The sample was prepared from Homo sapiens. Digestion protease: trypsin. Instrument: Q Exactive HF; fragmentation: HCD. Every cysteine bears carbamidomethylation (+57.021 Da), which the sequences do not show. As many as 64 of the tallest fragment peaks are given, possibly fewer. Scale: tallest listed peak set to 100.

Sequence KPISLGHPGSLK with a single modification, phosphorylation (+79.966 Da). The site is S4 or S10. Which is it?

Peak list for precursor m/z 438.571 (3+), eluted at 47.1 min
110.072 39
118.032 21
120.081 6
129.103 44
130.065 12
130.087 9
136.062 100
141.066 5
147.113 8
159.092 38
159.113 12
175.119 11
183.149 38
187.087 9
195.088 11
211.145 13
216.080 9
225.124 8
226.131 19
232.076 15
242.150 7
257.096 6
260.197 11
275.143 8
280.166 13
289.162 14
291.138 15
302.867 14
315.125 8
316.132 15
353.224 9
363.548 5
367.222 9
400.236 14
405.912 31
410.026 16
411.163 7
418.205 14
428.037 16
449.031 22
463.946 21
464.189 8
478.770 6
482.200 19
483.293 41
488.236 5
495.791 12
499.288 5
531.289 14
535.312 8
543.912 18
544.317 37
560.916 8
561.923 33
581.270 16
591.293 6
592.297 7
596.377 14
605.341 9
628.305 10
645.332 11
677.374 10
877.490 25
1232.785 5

The modified site is S10, giving KPISLGHPGS[Phospho]LK. y(5)(2+) at 291.138, y(5) at 581.270 and b(6) at 596.377 can be explained by S10 but not by S4.

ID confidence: very high
Fragment ions:
110.072  immonium H
129.103  y(1)-H2O
130.087  y(1)-NH3
147.113  y(1)
242.150  y(5)-H3PO4(2+)
260.197  y(2)
291.138  y(5)(2+)
367.222  b(7)(2+)
405.912  precursor-H3PO4(3+)
478.770  b(10)-H3PO4(2+)
483.293  y(5)-H3PO4
488.236  y(9)(2+)
495.791  y(10)-H3PO4(2+)
535.312  b(11)-H3PO4(2+)
544.317  y(11)-H3PO4(2+)
581.270  y(5)
596.377  b(6)
605.341  PISLGH internal
677.374  y(7)-H3PO4
877.490  y(9)-H3PO4